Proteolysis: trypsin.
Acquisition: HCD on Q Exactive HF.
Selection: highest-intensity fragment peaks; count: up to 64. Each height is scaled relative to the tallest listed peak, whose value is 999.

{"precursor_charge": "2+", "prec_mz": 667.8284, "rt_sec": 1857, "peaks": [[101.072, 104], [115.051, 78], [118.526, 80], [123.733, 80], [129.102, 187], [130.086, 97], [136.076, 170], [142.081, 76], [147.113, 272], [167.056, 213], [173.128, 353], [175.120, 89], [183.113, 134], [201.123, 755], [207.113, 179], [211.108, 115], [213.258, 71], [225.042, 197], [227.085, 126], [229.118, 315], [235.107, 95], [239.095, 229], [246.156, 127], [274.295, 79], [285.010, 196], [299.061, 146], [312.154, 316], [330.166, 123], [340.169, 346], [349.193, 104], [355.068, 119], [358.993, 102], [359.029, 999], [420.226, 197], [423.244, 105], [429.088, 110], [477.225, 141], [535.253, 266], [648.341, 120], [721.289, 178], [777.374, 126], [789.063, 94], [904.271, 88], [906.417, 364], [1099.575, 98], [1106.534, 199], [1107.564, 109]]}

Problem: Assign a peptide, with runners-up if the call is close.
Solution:
1) EVTVEEIN[Deamidated]AAMK: almost certain

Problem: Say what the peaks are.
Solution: 129.102 (y1-H2O) | 130.086 (y1-NH3) | 147.113 (y1) | 201.123 (a2) | 211.108 (b2-H2O) | 229.118 (b2) | 312.154 (b3-H2O) | 330.166 (b3) | 349.193 (y3) | 420.226 (y4) | 535.253 (y5) | 648.341 (y6) | 777.374 (y7) | 906.417 (y8) | 1106.534 (y10)

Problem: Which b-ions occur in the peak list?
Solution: b2 and b3.